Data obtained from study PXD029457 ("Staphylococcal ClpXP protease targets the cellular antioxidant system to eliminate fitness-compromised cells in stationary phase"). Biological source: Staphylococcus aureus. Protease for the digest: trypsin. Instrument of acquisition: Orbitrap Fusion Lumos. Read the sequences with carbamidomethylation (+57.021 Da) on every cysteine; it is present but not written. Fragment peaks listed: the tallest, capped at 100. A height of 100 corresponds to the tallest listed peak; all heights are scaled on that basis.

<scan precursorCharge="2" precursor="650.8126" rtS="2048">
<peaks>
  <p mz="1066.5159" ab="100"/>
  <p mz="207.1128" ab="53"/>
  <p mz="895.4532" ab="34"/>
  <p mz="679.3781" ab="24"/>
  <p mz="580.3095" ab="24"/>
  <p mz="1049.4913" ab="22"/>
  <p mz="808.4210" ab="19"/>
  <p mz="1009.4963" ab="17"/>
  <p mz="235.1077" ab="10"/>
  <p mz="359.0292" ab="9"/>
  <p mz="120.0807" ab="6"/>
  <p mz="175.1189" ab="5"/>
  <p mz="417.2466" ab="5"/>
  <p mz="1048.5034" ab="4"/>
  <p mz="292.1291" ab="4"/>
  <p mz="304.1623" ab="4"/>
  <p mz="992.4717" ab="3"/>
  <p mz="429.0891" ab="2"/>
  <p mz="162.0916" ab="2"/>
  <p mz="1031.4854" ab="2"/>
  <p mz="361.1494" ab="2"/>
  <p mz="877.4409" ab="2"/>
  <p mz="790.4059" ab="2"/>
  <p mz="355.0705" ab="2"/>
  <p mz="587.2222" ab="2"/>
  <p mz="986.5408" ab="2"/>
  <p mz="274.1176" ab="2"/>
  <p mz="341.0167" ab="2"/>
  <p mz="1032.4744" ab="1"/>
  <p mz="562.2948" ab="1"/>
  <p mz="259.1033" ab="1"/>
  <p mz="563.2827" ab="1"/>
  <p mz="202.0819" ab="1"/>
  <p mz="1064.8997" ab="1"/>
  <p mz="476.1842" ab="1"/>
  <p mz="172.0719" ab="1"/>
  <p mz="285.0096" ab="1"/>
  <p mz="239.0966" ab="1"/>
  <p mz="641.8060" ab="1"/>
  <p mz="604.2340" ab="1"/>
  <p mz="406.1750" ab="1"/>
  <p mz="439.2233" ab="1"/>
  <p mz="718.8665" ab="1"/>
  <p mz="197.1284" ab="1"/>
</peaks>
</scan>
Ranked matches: {"SFGNSEVYIER": 0.99}
Modifications: none | Theoretical neutral mass: 1299.6095 Da | Precursor mass error: +0.9 ppm | Bond coverage: 9 of 10 | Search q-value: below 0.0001 | Protein: Pyruvate carboxylase (pycA, A0A0H3JRU9) | Position in protein: 194-204 | Organism: Staphylococcus aureus
Marked peaks: 120.0807 is imm(F); 172.0719 is internal GN; 175.1189 is y1; 202.0819 is internal NS; 207.1128 is a2; 235.1077 is b2; 259.1033 is internal GNS; 274.1176 is b3-H2O; 292.1291 is b3; 304.1623 is y2; 406.1750 is b4; 417.2466 is y3; 439.2233 is y7-H2O++; 562.2948 is y4-H2O; 563.2827 is y4-NH3; 580.3095 is y4; 604.2340 is b6-H2O; 641.8060 is prec-H2O++; 679.3781 is y5; 790.4059 is y6-H2O; 808.4210 is y6; 877.4409 is y7-H2O; 895.4532 is y7; 992.4717 is y8-NH3; 1009.4963 is y8; 1048.5034 is y9-H2O; 1049.4913 is y9-NH3; 1066.5159 is y9